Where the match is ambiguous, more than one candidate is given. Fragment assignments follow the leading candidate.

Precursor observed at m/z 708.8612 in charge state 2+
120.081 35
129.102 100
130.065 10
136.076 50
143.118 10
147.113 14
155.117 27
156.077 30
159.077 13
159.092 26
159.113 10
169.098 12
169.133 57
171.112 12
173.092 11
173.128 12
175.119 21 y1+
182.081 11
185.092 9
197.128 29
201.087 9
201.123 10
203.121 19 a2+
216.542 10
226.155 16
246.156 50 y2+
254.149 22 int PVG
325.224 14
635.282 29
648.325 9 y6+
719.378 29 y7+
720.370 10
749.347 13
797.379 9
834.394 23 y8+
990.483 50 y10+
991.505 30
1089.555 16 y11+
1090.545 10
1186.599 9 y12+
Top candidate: VMPVGVDASVTDAR
Match probability: 99%
Mods: none; Monoisotopic mass: 1415.7079 Da; Cleavages seen: 8 of 13; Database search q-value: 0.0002; Precursor neutral mass: 1415.708 Da

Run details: Conditions of this sample: material: conidial surface peptides (trypsin shaving); medium: potato dextrose agar. The digesting enzyme was trypsin. The data come from Q Exactive HF.